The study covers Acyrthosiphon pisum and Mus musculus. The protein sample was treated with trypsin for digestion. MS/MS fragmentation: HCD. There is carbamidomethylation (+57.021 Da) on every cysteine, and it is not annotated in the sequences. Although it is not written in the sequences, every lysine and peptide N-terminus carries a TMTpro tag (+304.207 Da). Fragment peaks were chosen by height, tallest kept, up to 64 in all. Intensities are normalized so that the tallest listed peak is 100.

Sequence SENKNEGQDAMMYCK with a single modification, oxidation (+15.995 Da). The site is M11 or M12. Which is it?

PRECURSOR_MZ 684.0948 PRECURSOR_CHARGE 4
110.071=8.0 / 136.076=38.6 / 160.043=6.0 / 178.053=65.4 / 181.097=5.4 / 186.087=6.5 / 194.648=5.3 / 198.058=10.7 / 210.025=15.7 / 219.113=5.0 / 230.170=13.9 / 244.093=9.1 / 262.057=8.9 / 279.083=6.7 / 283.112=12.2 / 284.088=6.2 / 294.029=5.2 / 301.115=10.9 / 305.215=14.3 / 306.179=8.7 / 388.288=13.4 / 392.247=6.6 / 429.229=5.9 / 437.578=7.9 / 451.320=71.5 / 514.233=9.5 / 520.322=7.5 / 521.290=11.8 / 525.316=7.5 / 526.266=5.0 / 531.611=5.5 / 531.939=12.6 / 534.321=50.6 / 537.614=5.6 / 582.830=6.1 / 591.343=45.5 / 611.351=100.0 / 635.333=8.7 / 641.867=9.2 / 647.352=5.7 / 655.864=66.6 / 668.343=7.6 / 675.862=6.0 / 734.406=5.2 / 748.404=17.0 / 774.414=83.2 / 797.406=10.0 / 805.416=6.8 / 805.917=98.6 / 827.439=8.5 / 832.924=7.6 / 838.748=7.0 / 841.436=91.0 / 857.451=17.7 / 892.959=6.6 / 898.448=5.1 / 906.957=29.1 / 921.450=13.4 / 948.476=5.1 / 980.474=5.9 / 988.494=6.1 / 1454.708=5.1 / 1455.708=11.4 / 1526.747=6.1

b11²⁺ at 906.957 and y4 at 921.450 can be matched with the modification on M12, but not with it on M11. The site turns out to be M12: SENKNEGQDAMM[Oxidation]YCK.

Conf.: confident, 99%
Ion assignments:
| m/z | ion |
|---|---|
| 136.076 | Imm-Y |
| 186.087 | GQ internal |
| 244.093 | EN internal |
| 279.083 | MM[Oxidation] internal |
| 301.115 | NEG internal |
| 305.215 | tag ion |
| 306.179 | y2²⁺ |
| 392.247 | b1 |
| 451.320 | y1 |
| 521.290 | b2 |
| 525.316 | b4-H2O²⁺ |
| 534.321 | b4²⁺ |
| 582.830 | b5-NH3²⁺ |
| 591.343 | b5²⁺ |
| 611.351 | y2 |
| 635.333 | b3 |
| 647.352 | b6-NH3²⁺ |
| 655.864 | b6²⁺ |
| 675.862 | b7-NH3²⁺ |
| 748.404 | b8²⁺ |
| 774.414 | y3 |
| 797.406 | b9-NH3²⁺ |
| 805.917 | b9²⁺ |
| 832.924 | b10-NH3²⁺ |
| 841.436 | b10²⁺ |
| 857.451 | y4-CH4SO |
| 898.448 | b11-NH3²⁺ |
| 906.957 | b11²⁺ |
| 921.450 | y4 |
| 980.474 | b12²⁺ |
| 988.494 | y5-CH4SO |